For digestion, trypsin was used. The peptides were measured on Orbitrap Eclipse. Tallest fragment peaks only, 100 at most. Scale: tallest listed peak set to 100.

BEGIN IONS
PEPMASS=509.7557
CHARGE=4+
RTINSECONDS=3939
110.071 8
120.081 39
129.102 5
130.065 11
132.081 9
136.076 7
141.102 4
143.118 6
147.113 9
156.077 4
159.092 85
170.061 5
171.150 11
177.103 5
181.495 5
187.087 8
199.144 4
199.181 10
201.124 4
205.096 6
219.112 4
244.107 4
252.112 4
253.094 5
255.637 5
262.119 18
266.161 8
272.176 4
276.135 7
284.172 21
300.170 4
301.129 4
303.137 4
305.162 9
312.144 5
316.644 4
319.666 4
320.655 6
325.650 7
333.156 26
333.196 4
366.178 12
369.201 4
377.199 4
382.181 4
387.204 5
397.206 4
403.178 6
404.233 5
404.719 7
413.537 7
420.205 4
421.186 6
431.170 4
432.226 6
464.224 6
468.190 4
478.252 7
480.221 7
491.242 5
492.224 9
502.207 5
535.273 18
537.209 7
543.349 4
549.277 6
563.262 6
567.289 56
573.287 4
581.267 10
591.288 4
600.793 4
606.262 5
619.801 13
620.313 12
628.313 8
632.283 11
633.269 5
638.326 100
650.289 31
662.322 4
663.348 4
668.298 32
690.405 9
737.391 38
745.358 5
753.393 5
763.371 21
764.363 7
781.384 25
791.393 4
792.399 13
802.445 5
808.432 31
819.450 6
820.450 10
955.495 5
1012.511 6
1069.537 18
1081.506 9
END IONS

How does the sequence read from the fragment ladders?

Precursor neutral mass is 2034.994 Da (m/z 509.7557, charge state 4+).

For the y series, read from the C-terminus and start from water plus a proton (19.018):
y1 147.113: +128.095 = K
y2 284.172: +137.059 = H
y? 567.289: +283.117 = a gap, perhaps P + W
y? 638.326: +71.037 = A
y? 737.391: +99.065 = V
y? 808.432: +71.041 = A
y? 955.495: +147.063 = F
y? 1012.511: +57.016 = G
y? 1069.537: +57.026 = G
Going from the last y ion to the whole peptide (MH+): 966.46 = a gap (residues unknown)

b ions in order from the N-terminus, measured from a proton (1.007):
b? 366.178: +365.171 = a gap (residues unknown)
b? 480.221: +114.043 = N
b? 581.267: +101.046 = T
b? 668.298: +87.031 = S
b? 781.384: +113.086 = L/I
b? 1081.506: +300.122 = a gap, perhaps H + Y, or N + W

Between the cleavages of b 781.384 and y 1069.537, by the precursor mass: 186.09 = W

These singly charged ions give only part of the sequence: {365.171}NTSLWGGFAVA{283.117}HK. I and L are not distinguished.

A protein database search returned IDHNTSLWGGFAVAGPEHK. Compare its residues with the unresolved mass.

IDH weighs 365.170, for the gap of 365.171.
GPE weighs 283.117, for the gap of 283.117.
Peptide mass: 2034.991 Da (calculated).

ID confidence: 99%
Peaks accounted for:
y6	638.33
immonium W	159.09
y5	567.29
immonium F	120.08
y7	737.39
b6	668.30
y8	808.43
b6-H2O	650.29
int. GGFA	333.16
b7	781.38
b7-H2O	763.37
y2	284.17
y11	1069.54
y11²⁺	535.27
int. GGF	262.12
y12-NH3²⁺	619.80
b3	366.18
y6-H2O	620.31
b5	581.27
b10	1081.51
y1	147.11
y2-H2O	266.16
y12²⁺	628.31
immonium H	110.07
y9²⁺	478.25
b6-H2O²⁺	325.65
b4	480.22
y8²⁺	404.72
b7-NH3	764.36
int. GFA	276.14
y5-H2O	549.28
y10	1012.51
b5-H2O	563.26
int. GF	205.10
int. GPEH	421.19
y4²⁺	255.64
y1-H2O	129.10
int. GF-CO	177.10
a7	753.39
int. DH	253.09
y9	955.50
int. SLW	387.20
int. FA	219.11
int. WGG	301.13
y6²⁺	319.67
y7²⁺	369.20
a2	201.12
int. WG	244.11
int. HN	252.11
int. LW-CO	272.18
int. LW	300.17